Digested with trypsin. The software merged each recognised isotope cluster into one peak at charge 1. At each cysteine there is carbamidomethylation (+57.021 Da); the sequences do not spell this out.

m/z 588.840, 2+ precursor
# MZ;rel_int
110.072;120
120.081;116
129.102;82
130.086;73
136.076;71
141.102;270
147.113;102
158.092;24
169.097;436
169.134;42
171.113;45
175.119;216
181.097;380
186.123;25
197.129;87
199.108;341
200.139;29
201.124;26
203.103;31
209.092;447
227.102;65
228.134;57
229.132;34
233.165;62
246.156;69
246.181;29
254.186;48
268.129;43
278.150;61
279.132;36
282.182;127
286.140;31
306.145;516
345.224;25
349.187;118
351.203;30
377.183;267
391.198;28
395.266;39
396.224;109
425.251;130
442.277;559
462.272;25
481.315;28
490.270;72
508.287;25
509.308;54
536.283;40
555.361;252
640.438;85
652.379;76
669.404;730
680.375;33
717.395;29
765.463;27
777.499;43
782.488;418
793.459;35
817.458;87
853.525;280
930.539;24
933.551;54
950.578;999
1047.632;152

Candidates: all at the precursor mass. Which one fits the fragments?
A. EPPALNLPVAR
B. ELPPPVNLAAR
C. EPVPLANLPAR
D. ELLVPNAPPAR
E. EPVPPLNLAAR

A, peptide EPPALNLPVAR.

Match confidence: confident
Annotated peaks: 141.102 -> int. PA-CO | 158.092 -> y1-NH3 | 169.097 -> int. PA | 169.134 -> int. PV-CO | 171.113 -> int. VA | 175.119 -> y1 | 197.129 -> int. PV | 199.108 -> a2 | 200.139 -> int. LN-CO | 209.092 -> b2-H2O | 227.102 -> b2 | 228.134 -> int. LN | 229.132 -> y2-NH3 | 246.156 -> y2 | 282.182 -> int. PAL | 306.145 -> b3-H2O | 345.224 -> y3 | 377.183 -> b4-H2O | 396.224 -> int. PALN | 425.251 -> y4-NH3 | 442.277 -> y4 | 490.270 -> b5-H2O | 509.308 -> int. PALNL | 555.361 -> y5 | 652.379 -> y6-NH3 | 669.404 -> y6 | 717.395 -> b7-H2O | 765.463 -> y7-NH3 | 782.488 -> y7 | 853.525 -> y8 | 933.551 -> y9-NH3 | 950.578 -> y9 | 1047.632 -> y10